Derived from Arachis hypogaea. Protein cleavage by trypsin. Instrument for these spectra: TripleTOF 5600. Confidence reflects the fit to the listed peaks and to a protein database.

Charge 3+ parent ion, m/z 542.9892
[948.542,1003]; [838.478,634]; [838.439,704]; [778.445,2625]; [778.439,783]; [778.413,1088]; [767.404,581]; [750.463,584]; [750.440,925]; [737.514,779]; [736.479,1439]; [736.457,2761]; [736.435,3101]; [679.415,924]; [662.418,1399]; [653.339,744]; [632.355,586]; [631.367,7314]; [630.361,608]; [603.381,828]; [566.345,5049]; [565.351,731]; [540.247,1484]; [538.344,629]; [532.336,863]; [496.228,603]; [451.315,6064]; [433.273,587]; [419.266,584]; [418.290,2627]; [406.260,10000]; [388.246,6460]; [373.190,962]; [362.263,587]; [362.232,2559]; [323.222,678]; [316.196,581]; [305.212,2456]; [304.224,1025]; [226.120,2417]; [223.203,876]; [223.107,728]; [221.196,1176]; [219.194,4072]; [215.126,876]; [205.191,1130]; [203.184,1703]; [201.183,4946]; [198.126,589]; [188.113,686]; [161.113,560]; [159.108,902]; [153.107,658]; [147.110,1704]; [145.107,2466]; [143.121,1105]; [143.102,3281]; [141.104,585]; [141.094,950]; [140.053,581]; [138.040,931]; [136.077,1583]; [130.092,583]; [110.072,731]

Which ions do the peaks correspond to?
b1 = 406.260, b3 = 631.367, y1 = 451.315, y2 = 566.345, y4 = 736.457, cleaved tag = 305.212, b6 = 948.542, internal-PQF = 373.190, a4 = 750.440, a3 = 603.381, b4 = 778.439

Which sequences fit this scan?
(+304.21)-TPQFLGLDK(+304.21)
Conf.: 99%

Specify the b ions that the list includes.
b1, b3, b4 and b6.